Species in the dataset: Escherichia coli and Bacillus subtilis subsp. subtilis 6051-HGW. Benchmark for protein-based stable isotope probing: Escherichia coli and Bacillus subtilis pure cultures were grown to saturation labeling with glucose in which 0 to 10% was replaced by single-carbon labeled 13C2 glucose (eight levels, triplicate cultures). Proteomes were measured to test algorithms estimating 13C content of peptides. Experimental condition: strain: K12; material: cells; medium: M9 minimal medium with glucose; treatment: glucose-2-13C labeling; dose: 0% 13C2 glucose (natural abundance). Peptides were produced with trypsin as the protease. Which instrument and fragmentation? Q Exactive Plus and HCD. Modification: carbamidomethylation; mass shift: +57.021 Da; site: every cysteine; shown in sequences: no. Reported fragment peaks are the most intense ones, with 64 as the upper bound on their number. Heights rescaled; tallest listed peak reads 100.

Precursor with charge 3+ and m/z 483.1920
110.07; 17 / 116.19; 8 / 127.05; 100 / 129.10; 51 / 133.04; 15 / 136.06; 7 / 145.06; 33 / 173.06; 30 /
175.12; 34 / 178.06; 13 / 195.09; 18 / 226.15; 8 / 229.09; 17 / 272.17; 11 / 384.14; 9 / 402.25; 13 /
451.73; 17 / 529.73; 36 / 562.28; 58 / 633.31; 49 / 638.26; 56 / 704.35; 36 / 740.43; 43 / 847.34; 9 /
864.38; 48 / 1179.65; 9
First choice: GDGCGHCAACNLR
Confidence: confident, 99%
Competing matches: none
Error: -0.6 ppm | Matched intensity: 60% | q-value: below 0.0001 | Organism: Escherichia coli | Observed mass: 1446.554 Da | Residues the ladder does not order: G1-D2, G3-C4, G5-H6, N11-L12
Peak identities: Imm-H at 110.07; Imm-C(cam) at 133.04; a2 at 145.06; b2 at 173.06; y1 at 175.12; int GH at 195.09; y3 at 402.25; y9^2+ at 529.73; y4 at 562.28; y5 at 633.31; y11^2+ at 638.26; y6 at 704.35; y7 at 864.38